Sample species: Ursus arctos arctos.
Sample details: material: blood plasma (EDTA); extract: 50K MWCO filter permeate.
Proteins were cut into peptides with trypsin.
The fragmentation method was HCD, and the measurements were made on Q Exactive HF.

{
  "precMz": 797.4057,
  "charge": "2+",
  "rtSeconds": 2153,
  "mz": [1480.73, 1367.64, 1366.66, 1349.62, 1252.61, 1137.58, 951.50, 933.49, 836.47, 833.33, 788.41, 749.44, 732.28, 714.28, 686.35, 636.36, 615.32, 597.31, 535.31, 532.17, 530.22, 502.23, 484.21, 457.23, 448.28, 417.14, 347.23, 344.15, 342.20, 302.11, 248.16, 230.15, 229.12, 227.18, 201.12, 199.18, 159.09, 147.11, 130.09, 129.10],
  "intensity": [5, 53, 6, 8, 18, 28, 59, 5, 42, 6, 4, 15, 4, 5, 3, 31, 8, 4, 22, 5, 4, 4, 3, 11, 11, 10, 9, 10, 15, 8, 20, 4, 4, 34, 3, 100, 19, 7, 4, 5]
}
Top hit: LLDN[+0.9840]WDSLTSTVTK (prob. 99%)
PTMs: deamidation on N4 | Monoisotopic mass: 1592.7934 Da | Precursor error: +2.2 ppm | Share of listed intensity explained: 93% | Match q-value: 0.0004
Fragment annotation:
- 129.10: y1-18
- 130.09: y1-17
- 147.11: y1
- 159.09: immonium W
- 199.18: a2
- 201.12: internal-SL
- 227.18: b2
- 229.12: internal-LD
- 230.15: y2-18
- 248.16: y2
- 302.11: internal-N[+0.9840]W
- 342.20: b3
- 344.15: internal-LDN[+0.9840]
- 347.23: y3
- 417.14: internal-DN[+0.9840]W
- 448.28: y4
- 457.23: b4
- 502.23: internal-WDSL
- 530.22: internal-LDN[+0.9840]W
- 532.17: internal-DN[+0.9840]WD
- 535.31: y5
- 636.36: y6
- 749.44: y7
- 836.47: y8
- 933.49: y9-18
- 951.50: y9
- 1137.58: y10
- 1252.61: y11
- 1349.62: y12-18
- 1367.64: y12
- 1480.73: y13